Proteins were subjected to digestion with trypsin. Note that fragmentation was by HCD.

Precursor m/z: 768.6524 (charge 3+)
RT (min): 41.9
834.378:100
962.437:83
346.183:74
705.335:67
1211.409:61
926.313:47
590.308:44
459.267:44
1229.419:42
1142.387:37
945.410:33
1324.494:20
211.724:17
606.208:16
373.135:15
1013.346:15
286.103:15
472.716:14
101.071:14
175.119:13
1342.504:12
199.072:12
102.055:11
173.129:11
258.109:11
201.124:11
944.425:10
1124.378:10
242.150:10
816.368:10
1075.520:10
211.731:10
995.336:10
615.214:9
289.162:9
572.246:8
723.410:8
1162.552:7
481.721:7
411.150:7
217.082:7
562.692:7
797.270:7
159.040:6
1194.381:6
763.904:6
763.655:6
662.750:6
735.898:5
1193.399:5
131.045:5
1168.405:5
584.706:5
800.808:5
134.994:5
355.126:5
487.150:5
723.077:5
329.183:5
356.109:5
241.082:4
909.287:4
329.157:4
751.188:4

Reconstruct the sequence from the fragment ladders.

With m/z 768.6524 and charge 3+, the precursor has a neutral mass of 2302.935 Da.

y series (read from the C-terminus; start 19.018, water plus a proton):
y1 175.119: +156.101 = R
y2 289.162: +114.043 = N
y3 346.183: +57.021 = G
y4 459.267: +113.084 = L/I
y5 590.308: +131.041 = M
y6 705.335: +115.027 = D
y7 834.378: +129.043 = E
y8 962.437: +128.059 = Q
y9 1075.520: +113.083 = L/I
y10 1162.552: +87.032 = S
Remaining mass between the last y ion and MH+: 1141.39 = an unread stretch

b series, N-terminal end first, starting from the mass of a proton (1.007):
b1 159.040: +158.033 = D with the terminal +43.01
b 797.270: +638.230 = an unread stretch
b 926.313: +129.043 = E
b 1013.346: +87.033 = S
b 1142.387: +129.041 = E
b 1229.419: +87.032 = S
b 1342.504: +113.085 = L/I

That gives [+43.0058]-D[638.230 Da]ESESLQEDMLGNR; these steps do not settle the rest. L stands for leucine or isoleucine, which have the same mass.

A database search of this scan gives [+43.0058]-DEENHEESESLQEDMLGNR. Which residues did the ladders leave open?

638.230 Da is EENHE, whose residues add up to 638.230.
Total: 2302.924 Da calculated, 2302.935 Da from the precursor.

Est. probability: 0.99
Labelled peaks: Imm-Q (101.071), Imm-E (102.055), a1 (131.045), b1 (159.040), int(SL-CO) (173.129), y1 (175.119), int(ES-H2O) (199.072), int(SL) (201.124), int(ES) (217.082), int(LQ) (242.150), int(QE) (258.109), y2 (289.162), y3-NH3 (329.157), int(SLQ) (329.183), y3 (346.183), int(EEN-H2O) (355.126), int(EEN) (373.135), y4 (459.267), y8-H2O++ (472.716), y8++ (481.721), b9-H2O++ (562.692), y5 (590.308), b10-H2O++ (606.208), b10++ (615.214), b11-H2O++ (662.750), y6 (705.335), b6 (797.270), y7-H2O (816.368), y7 (834.378), b7-NH3 (909.287), b7 (926.313), y8-NH3 (945.410), y8 (962.437), b8-H2O (995.336), b8 (1013.346), y9 (1075.520), b9-H2O (1124.378), b9 (1142.387), y10 (1162.552), b10-H2O (1211.409), b10 (1229.419), b11-H2O (1324.494), b11 (1342.504)